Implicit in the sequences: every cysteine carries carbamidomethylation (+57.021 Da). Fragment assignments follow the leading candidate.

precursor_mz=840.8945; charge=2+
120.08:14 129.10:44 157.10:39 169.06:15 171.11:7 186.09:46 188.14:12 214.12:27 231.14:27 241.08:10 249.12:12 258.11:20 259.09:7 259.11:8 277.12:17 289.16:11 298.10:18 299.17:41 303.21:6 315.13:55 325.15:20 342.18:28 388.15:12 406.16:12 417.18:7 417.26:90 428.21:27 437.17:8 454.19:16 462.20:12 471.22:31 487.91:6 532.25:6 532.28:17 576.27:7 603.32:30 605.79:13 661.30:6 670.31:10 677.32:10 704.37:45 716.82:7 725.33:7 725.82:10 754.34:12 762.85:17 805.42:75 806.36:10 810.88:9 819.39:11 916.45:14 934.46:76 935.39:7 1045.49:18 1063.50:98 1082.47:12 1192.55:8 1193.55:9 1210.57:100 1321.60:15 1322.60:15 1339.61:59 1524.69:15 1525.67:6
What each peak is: {"y2 +RK": 303.21, "y3 +N": 417.26, "y4 +D": 532.28, "y5 +A": 603.32, "y6 +T": 704.37, "y7 +T": 805.42, "y8 +E": 934.46, "y9 +E": 1063.50, "y9^2": 532.25, "y10 +F": 1210.57, "y10^2": 605.79, "y11 +E": 1339.61, "y11^2": 670.31, "y13 +GQ": 1524.69, "y13^2": 762.85, "b1 +[+43.0058]-L": 157.10, "b2 +G": 214.12, "b3 +Q": 342.18, "b4 +E": 471.22, "y8-H2O": 916.45, "y9-H2O": 1045.49, "y10-H2O": 1192.55, "y10-NH3": 1193.55, "y11-H2O": 1321.60, "y11-H2O^2": 661.30, "y12-H2O^2": 725.33, "y12-NH3^2": 725.82, "y13-NH3^2": 754.34, "b3-NH3": 325.15, "b4-NH3": 454.19, "a1": 129.10, "GQ internal": 186.09, "EE-H2O internal": 241.08, "EF-CO internal": 249.12, "QE internal": 258.11, "EE internal": 259.09, "EF-H2O internal": 259.11, "EF internal": 277.12, "GQE internal": 315.13, "EFE-H2O internal": 388.15, "EFE internal": 406.16, "GQEF internal": 462.20, "immonium F": 120.08, "y11-H2O M+1": 1322.60}
Matches:
#1 [+43.0058]-LGQEFEETTADNRK 99%
Modified residues: carbamylation on the N-terminus | Chemical formula: C69H109N21O28 | Theoretical neutral mass: 1679.7751 Da | Precursor mass error: -0.4 ppm | Explained intensity: 82% | Cleavages seen: 12 of 13 | Protein match: Myelin P2 protein (PMP2, P02689) | Protein positions: 67-80 | Taxon: Homo sapiens | Precursor neutral mass: 1679.774 Da | Stretches of unproven order: R13-K14

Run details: The sample was sourced from Homo sapiens. Conditions of this sample: clinical group: histologically normal; time: adult; material: spinal cord; extract: basic reversed-phase peptide fractionation; method: basic reversed-phase fractionation, LTQ Orbitrap Elite; fraction: 18. Proteolytic enzyme: trypsin. Fragmentation was carried out by HCD.